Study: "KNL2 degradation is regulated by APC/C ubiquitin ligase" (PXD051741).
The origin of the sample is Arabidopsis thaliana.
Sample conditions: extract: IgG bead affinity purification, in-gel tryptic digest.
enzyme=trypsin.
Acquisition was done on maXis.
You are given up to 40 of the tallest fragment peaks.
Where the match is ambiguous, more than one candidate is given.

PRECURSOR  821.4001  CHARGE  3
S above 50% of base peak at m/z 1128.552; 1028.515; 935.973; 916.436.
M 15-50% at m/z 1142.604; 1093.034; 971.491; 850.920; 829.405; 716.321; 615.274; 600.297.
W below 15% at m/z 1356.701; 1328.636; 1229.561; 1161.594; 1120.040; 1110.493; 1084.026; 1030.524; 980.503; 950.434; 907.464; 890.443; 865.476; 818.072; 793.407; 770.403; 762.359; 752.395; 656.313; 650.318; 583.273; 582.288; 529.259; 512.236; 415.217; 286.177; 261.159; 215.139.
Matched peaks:
  650.318 y6
  1110.493 y10
  582.288 b6
  752.395 b8
  865.476 b9
  980.503 b10
Sequence: PVGNDVIGIDLGTTNSC[Carbamidomethyl]VSVMEGK
Reliability: 0.85
Other contenders: nothing close
Monoisotopic mass: 2461.1829 Da
Matched intensity: 7%
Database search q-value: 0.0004
Measured neutral mass: 2461.178 Da